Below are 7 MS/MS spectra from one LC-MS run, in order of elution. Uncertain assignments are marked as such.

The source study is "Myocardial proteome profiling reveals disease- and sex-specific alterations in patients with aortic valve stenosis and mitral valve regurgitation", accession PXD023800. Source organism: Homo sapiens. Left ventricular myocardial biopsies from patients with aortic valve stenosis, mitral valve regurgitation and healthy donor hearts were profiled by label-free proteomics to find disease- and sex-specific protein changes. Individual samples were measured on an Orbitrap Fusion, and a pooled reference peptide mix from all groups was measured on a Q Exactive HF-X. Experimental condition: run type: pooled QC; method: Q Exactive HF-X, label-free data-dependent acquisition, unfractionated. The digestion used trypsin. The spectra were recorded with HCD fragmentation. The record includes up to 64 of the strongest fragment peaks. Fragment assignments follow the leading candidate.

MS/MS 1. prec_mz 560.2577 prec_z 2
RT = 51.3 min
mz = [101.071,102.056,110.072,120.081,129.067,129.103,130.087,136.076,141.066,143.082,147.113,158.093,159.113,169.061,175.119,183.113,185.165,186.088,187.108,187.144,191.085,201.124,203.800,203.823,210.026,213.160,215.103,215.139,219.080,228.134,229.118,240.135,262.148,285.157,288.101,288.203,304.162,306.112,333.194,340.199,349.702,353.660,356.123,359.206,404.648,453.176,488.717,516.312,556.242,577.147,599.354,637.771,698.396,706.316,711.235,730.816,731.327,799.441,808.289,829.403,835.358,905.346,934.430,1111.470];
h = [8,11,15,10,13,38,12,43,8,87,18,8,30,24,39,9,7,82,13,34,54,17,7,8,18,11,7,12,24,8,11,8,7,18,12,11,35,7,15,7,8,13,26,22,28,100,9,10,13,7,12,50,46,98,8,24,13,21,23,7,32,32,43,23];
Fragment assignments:
- y1, 175.119
- y2, 304.162
- y5, 706.316
- y5^2+, 353.660
- y6, 835.358
- y7, 934.430
- b2, 186.088
- b3, 285.157
- b2-NH3, 169.061
- a2, 158.093
- Imm-Q, 101.071
- Imm-E, 102.056
Rank 1: GQVEPW[Trp->Kynurenin]DER, fairly high
Calculated mass: 1118.4993 Da
Intensity explained: 28%

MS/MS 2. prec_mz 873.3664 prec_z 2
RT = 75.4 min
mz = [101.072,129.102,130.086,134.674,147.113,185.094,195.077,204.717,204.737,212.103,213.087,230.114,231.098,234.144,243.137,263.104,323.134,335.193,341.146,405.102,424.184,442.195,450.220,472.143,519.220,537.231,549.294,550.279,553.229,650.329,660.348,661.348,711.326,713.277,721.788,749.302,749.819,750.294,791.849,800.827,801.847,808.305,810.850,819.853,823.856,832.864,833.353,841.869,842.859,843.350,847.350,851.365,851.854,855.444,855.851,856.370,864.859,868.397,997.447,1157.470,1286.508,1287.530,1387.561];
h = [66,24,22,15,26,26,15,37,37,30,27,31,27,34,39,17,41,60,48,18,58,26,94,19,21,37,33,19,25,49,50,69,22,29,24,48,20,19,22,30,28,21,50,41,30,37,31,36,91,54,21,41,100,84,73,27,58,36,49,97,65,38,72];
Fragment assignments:
- y1, 147.113
- y2, 234.144
- y3, 335.193
- y4, 450.220
- y5, 549.294
- y6, 650.329
- y7, 868.397
- y8, 997.447
- y9, 1157.470
- y10, 1286.508
- y11, 1387.561
- b2, 231.098
- y1-H2O, 129.102
- y1-NH3, 130.086
- y7-NH3, 851.365
- y12-H2O^2+, 749.302
- y12-NH3^2+, 749.819
- b2-H2O, 213.087
- b3-H2O, 341.146
- b4-H2O, 442.195
- prec-NH3^2+, 864.859
- Imm-Q, 101.072
Rank 1: ETQTEC[Carbamidomethyl]EW[Dioxidation]TVDTSK, fairly high
Calculated mass: 1744.7098 Da
Intensity explained: 40%

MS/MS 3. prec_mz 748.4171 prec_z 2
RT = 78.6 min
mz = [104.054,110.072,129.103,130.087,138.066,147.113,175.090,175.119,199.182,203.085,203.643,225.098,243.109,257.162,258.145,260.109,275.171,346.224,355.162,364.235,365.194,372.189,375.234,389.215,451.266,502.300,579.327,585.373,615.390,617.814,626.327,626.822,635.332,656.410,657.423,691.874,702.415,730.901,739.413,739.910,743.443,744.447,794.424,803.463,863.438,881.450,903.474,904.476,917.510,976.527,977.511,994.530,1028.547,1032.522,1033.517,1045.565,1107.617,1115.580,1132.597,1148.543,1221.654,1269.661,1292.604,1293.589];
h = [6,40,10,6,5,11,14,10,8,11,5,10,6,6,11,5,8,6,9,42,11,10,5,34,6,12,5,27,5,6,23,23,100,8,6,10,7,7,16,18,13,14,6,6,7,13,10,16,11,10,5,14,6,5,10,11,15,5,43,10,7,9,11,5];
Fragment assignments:
- y1, 147.113
- y2, 275.171
- y3, 389.215
- y4, 502.300
- y6, 702.415
- y7, 803.463
- y8, 917.510
- y9, 1045.565
- y10, 1132.597
- y11, 1269.661
- y11^2+, 635.332
- y12^2+, 691.874
- b3, 364.235
- b4, 451.266
- b5, 579.327
- b7, 794.424
- b8, 881.450
- b9, 994.530
- b10, 1107.617
- b11, 1221.654
- y1-H2O, 129.103
- y1-NH3, 130.087
- y2-H2O, 257.162
- y2-NH3, 258.145
- y3-NH3, 372.189
- y9-NH3, 1028.547
- y10-NH3, 1115.580
- y11-H2O^2+, 626.327
- y11-NH3^2+, 626.822
- b3-H2O, 346.224
- b8-H2O, 863.438
- b9-H2O, 976.527
- b9-NH3, 977.511
- a2, 199.182
- prec-H2O^2+, 739.413
- prec-NH3^2+, 739.910
- internal HS, 225.098
- internal QN, 243.109
- Imm-H, 110.072
Rank 1: LLHSQNTSLINQK, high
Calculated mass: 1494.8154 Da
Intensity explained: 72%

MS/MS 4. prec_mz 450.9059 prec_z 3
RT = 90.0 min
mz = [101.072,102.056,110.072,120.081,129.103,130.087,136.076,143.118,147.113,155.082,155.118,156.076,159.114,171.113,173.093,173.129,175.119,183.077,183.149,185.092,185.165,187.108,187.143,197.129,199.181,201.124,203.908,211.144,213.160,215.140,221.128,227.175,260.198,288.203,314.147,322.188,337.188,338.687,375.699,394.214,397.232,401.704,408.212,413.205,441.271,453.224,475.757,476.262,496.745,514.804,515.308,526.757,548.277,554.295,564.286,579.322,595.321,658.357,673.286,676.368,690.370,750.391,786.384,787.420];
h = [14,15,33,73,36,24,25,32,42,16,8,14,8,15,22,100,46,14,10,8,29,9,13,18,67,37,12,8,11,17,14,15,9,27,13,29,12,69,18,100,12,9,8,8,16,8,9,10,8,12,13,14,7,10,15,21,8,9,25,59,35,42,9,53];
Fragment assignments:
- y1, 156.076
- y3, 314.147
- y5, 564.286
- y7, 750.391
- y7^2+, 375.699
- y9^2+, 475.757
- b8, 787.420
- b2-H2O, 183.077
- a1, 102.056
- a2, 173.093
- Imm-H, 110.072
- y9^2+ isotope, 476.262
Rank 1: EASITVSVLHGTH, low

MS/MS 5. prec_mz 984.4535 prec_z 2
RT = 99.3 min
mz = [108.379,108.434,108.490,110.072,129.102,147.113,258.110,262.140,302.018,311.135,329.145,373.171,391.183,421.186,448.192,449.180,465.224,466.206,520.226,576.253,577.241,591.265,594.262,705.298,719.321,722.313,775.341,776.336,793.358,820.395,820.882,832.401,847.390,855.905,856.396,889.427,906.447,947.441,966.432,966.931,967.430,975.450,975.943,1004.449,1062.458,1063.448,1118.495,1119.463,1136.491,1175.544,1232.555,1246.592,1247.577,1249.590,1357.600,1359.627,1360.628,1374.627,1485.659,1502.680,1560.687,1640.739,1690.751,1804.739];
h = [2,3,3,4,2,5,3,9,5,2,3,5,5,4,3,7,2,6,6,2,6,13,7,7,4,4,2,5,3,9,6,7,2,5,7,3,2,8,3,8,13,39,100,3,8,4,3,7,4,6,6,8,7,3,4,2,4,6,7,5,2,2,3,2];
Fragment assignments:
- y1, 147.113
- y2, 262.140
- y3, 391.183
- y4, 520.226
- y5, 591.265
- y6, 719.321
- y7, 832.401
- y8, 947.441
- y9, 1062.458
- y10, 1175.544
- y11, 1246.592
- y12, 1374.627
- y13, 1502.680
- y14^2+, 820.395
- y15^2+, 855.905
- b2, 258.110
- b3, 329.145
- b4, 466.206
- b5, 594.262
- b6, 722.313
- b7, 793.358
- b8, 906.447
- b10, 1136.491
- b11, 1249.590
- y1-H2O, 129.102
- y3-H2O, 373.171
- y12-NH3, 1357.600
- y13-NH3, 1485.659
- y15-NH3^2+, 847.390
- b3-H2O, 311.135
- b4-H2O, 448.192
- b4-NH3, 449.180
- b5-H2O, 576.253
- b5-NH3, 577.241
- b6-NH3, 705.298
- b7-H2O, 775.341
- b7-NH3, 776.336
- b8-NH3, 889.427
- b9-NH3, 1004.449
- b10-H2O, 1118.495
- b10-NH3, 1119.463
- b11-NH3, 1232.555
- b12-H2O, 1359.627
- b12-NH3, 1360.628
- b14-NH3, 1560.687
- b16-NH3, 1804.739
- prec-H2O^2+, 975.450
- prec-NH3^2+, 975.943
- internal AHQQ, 465.224
- Imm-H, 110.072
Rank 1: QEAHQQALDDLQAEEDK, high
Calculated mass: 1966.8868 Da
Intensity explained: 84%

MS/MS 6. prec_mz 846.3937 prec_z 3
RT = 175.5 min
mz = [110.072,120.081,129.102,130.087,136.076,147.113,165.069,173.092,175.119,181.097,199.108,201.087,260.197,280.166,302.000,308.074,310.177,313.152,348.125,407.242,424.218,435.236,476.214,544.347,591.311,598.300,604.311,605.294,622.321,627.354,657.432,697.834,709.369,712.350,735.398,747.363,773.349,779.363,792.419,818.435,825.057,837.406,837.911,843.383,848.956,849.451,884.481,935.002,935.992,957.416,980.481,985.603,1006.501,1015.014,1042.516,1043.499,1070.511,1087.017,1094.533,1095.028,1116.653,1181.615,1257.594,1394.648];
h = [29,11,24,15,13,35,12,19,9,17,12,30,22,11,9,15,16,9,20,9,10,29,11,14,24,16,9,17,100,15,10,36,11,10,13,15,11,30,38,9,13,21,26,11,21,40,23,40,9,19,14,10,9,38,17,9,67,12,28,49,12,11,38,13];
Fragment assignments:
- y1, 147.113
- y2, 260.197
- y5, 544.347
- y6, 657.432
- y9, 985.603
- y10, 1116.653
- y11^2+, 627.354
- y13^2+, 735.398
- y14^2+, 792.419
- y15^2+, 848.956
- y16^2+, 884.481
- y17^2+, 935.002
- y18^2+, 1015.014
- y19^2+, 1095.028
- b2, 201.087
- b3, 348.125
- y1-H2O, 129.102
- y1-NH3, 130.087
- y18-NH3^2+, 1006.501
- a2, 173.092
- Imm-H, 110.072
- y15^2+ isotope, 849.451
Rank 1: AEM[Oxidation]C[Carbamidomethyl]C[Carbamidomethyl]TALNSEHMNTLLGNILK isolated at M+1, high
Calculated mass: 2535.1590 Da
Intensity explained: 40%

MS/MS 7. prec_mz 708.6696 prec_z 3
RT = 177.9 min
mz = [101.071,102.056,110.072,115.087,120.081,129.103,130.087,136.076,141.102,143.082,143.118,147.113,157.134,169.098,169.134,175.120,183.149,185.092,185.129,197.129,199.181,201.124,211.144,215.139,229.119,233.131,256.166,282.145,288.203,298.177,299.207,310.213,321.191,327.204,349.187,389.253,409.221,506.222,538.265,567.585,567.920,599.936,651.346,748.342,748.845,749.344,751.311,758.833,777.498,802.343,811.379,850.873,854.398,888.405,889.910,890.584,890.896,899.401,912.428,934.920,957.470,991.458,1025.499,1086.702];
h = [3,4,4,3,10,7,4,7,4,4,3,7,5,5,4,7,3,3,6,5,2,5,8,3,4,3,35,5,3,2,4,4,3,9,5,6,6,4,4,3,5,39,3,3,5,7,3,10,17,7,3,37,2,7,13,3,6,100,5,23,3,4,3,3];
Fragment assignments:
- y1, 175.120
- y3, 409.221
- y4, 538.265
- y5, 651.346
- y6, 811.379
- y7, 912.428
- y12^2+, 758.833
- y13^2+, 802.343
- y14^2+, 850.873
- y15^2+, 899.401
- y16^2+, 934.920
- y17^2+, 991.458
- b2, 143.082
- b3, 256.166
- b4, 327.204
- y15-NH3^2+, 890.896
- a2, 115.087
- a4, 299.207
- internal AP-CO, 141.102
- internal AI-CO, 157.134
- internal AP, 169.098
- internal PS, 185.092
- internal AI, 185.129
- internal IT-H2O, 197.129
- internal IT, 215.139
- internal PPS, 282.145
- Imm-E, 102.056
- Imm-F, 120.081
Rank 1: AAIAPPSPPC[Carbamidomethyl]DITC[Carbamidomethyl]LESFR with a sodium ion in place of a proton (+21.982 Da); the site is not settled, fairly high